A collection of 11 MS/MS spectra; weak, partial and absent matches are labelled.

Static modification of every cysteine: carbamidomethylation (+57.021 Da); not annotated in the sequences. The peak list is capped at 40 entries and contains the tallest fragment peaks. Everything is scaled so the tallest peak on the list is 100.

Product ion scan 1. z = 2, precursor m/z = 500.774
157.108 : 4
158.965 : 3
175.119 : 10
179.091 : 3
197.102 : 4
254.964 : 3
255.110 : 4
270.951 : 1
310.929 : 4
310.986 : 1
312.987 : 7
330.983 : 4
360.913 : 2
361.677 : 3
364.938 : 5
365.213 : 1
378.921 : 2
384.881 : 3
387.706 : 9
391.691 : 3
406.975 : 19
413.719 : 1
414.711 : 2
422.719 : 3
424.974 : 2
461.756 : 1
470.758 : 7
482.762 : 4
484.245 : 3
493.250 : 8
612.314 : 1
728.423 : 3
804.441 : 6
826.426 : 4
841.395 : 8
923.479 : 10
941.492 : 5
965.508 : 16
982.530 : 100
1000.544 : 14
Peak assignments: nothing assigned
Leading candidate: none found

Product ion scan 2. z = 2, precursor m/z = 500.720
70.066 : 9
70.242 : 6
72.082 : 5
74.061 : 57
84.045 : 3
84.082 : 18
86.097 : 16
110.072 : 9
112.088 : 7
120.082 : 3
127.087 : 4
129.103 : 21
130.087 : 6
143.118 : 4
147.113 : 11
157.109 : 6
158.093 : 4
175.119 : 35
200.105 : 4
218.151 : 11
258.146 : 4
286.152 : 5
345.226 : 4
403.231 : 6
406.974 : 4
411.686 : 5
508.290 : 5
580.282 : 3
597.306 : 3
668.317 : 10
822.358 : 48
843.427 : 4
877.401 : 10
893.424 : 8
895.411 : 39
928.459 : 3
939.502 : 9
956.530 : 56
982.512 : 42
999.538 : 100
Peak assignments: nothing assigned
Leading candidate: unidentified

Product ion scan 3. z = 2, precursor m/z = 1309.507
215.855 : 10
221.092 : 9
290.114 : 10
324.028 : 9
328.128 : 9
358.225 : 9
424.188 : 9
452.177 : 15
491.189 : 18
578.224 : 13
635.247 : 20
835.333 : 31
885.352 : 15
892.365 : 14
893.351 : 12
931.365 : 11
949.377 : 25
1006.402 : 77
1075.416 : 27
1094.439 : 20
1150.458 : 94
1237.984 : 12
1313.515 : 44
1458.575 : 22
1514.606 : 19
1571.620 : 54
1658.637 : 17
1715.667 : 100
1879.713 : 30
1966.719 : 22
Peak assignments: nothing assigned
Leading candidate: no confident match

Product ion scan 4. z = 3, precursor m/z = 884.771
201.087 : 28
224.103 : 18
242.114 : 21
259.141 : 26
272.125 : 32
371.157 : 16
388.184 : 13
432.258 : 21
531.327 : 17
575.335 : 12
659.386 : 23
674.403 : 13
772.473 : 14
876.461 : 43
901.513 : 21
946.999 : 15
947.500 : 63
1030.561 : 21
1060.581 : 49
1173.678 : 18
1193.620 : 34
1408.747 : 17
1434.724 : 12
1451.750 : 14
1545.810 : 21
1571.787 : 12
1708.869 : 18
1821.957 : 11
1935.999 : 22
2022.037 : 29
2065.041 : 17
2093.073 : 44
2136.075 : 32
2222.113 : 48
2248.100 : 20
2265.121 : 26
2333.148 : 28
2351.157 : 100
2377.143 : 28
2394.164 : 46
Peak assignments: nothing assigned
Leading candidate: no reliable match

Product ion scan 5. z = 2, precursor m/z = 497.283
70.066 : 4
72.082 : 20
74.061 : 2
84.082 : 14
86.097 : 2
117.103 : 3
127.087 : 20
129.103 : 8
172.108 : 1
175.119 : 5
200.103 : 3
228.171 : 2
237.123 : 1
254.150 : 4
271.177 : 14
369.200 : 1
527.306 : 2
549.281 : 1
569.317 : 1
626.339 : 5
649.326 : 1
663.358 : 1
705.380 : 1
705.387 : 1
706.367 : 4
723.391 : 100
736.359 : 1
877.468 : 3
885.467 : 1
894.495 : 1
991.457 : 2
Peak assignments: nothing assigned
Leading candidate: no confident match

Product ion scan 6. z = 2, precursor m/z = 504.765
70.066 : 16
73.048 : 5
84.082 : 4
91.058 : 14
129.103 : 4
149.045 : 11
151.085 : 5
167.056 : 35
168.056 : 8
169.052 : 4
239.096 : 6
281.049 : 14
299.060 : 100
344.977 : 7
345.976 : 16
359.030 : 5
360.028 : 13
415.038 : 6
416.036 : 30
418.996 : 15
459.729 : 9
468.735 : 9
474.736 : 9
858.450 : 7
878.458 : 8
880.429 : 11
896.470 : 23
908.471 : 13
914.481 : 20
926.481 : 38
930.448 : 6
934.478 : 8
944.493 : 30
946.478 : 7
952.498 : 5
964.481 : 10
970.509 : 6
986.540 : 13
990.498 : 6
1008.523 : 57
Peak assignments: nothing assigned
Leading candidate: no peptide assigned

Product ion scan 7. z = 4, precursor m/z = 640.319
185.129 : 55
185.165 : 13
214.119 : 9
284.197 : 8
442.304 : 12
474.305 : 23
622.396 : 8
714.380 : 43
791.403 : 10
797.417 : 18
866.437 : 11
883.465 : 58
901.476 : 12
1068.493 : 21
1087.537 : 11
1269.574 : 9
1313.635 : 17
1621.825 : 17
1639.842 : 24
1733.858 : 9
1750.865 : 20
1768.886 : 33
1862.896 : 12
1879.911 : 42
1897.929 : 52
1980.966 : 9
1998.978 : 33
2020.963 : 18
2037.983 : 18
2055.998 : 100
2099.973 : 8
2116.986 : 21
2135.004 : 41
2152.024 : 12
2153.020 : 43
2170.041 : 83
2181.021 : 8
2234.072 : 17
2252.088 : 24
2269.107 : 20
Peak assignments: nothing assigned
Leading candidate: not identified

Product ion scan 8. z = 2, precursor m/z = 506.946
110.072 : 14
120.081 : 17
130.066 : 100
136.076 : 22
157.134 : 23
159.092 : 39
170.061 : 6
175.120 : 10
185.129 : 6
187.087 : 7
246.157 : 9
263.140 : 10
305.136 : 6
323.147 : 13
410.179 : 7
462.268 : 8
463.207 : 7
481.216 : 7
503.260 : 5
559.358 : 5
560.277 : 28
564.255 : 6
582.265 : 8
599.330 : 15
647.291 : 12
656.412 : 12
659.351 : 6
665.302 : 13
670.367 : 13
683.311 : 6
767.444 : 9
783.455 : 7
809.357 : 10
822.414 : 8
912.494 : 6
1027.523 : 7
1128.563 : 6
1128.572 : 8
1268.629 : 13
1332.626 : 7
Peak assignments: nothing assigned
Leading candidate: unassigned

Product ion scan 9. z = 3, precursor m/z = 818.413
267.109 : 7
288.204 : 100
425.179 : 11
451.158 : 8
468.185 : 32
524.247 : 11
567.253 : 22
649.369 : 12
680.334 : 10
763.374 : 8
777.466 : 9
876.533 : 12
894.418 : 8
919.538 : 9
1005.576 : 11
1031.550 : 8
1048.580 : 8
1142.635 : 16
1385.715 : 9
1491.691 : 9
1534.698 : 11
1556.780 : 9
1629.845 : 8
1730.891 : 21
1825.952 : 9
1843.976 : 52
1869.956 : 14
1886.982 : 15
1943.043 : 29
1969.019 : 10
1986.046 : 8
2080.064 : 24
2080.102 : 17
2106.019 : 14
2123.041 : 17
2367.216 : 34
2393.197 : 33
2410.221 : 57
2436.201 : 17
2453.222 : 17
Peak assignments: nothing assigned
Leading candidate: unassigned

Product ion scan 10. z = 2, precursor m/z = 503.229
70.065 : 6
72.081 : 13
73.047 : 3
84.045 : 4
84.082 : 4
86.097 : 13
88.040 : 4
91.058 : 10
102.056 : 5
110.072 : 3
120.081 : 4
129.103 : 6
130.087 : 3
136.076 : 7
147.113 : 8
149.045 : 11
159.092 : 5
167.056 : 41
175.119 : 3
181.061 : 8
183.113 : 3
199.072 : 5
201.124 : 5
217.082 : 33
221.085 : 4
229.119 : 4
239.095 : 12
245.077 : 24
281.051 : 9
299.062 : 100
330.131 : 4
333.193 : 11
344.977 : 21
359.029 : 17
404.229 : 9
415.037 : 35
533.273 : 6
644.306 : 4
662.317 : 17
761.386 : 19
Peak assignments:
72.08  Imm-V
84.05  Imm-E-18
84.08  Imm-K-17
88.04  a1
102.06  Imm-E
129.10  y1-18
130.09  y1-17
147.11  y1
159.09  Imm-W
217.08  a2
245.08  b2
330.13  int EEA
333.19  y2
404.23  y3
533.27  y4
644.31  y5-18
662.32  y5
761.39  y6
Leading candidate: DEVEEAWK 0.98
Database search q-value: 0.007
Order not fixed by the main ion series: D1-E2

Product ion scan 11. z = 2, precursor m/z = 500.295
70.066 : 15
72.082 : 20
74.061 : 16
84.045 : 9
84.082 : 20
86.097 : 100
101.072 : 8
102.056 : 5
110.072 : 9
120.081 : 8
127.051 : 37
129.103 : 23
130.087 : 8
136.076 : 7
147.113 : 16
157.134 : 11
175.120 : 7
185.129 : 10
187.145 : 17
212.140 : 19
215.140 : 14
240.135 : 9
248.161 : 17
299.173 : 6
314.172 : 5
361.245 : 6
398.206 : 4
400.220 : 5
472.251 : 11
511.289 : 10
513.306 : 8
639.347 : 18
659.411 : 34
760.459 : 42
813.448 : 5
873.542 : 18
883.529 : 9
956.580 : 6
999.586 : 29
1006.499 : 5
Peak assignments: nothing assigned
Leading candidate: no reliable match

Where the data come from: Sample origin: Enterobacter cloacae. The digestion used trypsin. Mass spectrometer used: Q Exactive Plus. Peaks come from MaxQuant's processed lists, in which most multiply charged fragments are given as 1+.